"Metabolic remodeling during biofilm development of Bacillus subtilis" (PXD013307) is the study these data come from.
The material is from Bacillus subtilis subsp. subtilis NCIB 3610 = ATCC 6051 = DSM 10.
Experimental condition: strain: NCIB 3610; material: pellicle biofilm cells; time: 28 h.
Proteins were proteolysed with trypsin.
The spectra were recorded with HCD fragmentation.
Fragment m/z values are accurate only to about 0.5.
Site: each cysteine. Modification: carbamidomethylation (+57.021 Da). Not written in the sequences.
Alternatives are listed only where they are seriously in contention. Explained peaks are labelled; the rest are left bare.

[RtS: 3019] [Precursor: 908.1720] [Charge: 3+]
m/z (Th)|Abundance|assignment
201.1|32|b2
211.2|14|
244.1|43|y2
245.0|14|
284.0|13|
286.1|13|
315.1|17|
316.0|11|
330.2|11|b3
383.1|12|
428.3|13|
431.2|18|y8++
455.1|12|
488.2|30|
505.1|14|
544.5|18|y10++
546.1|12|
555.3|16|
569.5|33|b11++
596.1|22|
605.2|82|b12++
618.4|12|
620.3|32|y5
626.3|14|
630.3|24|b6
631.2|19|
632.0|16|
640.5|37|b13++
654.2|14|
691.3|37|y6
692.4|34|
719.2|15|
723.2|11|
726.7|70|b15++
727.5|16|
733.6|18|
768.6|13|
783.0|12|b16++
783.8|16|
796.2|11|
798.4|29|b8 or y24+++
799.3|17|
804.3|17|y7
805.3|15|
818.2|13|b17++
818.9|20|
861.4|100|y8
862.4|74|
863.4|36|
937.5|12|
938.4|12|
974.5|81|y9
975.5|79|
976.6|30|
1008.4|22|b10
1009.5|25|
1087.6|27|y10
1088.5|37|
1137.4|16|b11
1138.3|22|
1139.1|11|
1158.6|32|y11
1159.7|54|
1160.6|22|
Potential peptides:
  TVEGSRPAPIEAAGDIAIIGLAGRYPK: 99%
Modified residues: none | Elemental formula: C121H200N34O37 | Calculated monoisotopic mass: 2721.4814 Da | Precursor error: +4.7 ppm | Intensity explained: 47% | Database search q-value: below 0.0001